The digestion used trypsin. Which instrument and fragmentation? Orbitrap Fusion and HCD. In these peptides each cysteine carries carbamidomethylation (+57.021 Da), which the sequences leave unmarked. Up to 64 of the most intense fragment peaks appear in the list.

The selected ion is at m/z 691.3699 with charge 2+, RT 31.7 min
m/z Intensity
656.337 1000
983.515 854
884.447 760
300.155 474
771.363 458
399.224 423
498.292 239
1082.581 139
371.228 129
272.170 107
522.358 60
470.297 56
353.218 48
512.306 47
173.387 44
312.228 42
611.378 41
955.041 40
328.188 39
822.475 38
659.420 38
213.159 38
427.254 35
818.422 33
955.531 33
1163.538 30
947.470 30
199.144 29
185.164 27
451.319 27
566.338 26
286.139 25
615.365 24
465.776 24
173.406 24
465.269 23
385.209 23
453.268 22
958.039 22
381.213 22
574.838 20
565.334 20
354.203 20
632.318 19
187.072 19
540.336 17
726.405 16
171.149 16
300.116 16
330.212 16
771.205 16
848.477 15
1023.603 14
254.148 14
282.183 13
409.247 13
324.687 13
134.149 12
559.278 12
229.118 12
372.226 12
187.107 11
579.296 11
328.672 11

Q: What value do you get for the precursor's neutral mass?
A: With 1.00728 as the proton mass, (m/z − 1.00728) × 2 = 1380.725 Da.

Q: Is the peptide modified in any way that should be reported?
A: No modifications to list.

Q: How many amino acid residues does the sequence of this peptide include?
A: The peptide is 13 residues long.

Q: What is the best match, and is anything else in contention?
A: {"ADLVVIDPSAEPR": "99%"}

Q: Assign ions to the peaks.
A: 272.170 (y2) | 559.278 (y5) | 656.337 (y6) | 328.672 (y6++) | 771.363 (y7) | 884.447 (y8) | 983.515 (y9) | 1082.581 (y10) | 187.072 (b2) | 300.155 (b3) | 399.224 (b4) | 498.292 (b5) | 611.378 (b6) | 726.405 (b7) | 381.213 (b4-H2O) | 371.228 (a4) | 470.297 (a5) | 171.149 (VV-CO internal) | 185.164 (LV-CO internal) | 199.144 (VV internal) | 213.159 (LV internal) | 229.118 (DL internal) | 312.228 (LVV internal) | 328.188 (DLV internal) | 427.254 (DLVV internal)